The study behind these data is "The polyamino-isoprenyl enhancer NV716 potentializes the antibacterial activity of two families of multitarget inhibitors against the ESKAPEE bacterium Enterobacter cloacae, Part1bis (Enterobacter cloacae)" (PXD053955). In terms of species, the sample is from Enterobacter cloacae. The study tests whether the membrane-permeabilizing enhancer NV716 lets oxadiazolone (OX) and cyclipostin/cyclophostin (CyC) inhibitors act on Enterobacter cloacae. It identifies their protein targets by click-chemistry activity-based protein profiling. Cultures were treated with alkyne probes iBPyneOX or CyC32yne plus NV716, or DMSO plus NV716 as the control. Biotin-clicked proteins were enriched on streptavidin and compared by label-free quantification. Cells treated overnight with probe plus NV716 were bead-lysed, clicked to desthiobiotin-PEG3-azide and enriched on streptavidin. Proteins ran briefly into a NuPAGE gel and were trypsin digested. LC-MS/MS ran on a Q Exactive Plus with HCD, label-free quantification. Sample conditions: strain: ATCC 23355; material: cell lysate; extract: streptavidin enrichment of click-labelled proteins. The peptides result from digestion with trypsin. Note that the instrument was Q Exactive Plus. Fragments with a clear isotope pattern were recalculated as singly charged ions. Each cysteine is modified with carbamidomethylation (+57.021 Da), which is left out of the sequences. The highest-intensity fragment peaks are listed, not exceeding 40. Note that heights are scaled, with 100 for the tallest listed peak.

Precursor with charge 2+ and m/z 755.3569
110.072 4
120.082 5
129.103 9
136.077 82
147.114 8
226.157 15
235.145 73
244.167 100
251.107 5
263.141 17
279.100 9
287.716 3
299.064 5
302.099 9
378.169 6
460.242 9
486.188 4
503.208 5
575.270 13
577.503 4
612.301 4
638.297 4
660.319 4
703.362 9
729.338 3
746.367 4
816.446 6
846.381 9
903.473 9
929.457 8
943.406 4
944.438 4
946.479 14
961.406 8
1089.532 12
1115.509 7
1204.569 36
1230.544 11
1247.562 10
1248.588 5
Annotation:
mz,ion
129.103,y1-H2O
136.077,immonium Y
147.114,y1
226.157,y2-H2O
235.145,a2
244.167,y2
263.141,b2
279.100,internal-YD
302.099,internal-DGE
378.169,b3
460.242,y4
575.270,y5
729.338,y6-NH3
746.367,y6
929.457,y8-NH3
946.479,y8
1230.544,y11-NH3
Sequence: VYDGESLK(carb)DTDPK (highly likely)
Matched intensity: 70% | Bonds covered: 8 of 12 | Neutral mass: 1508.699 Da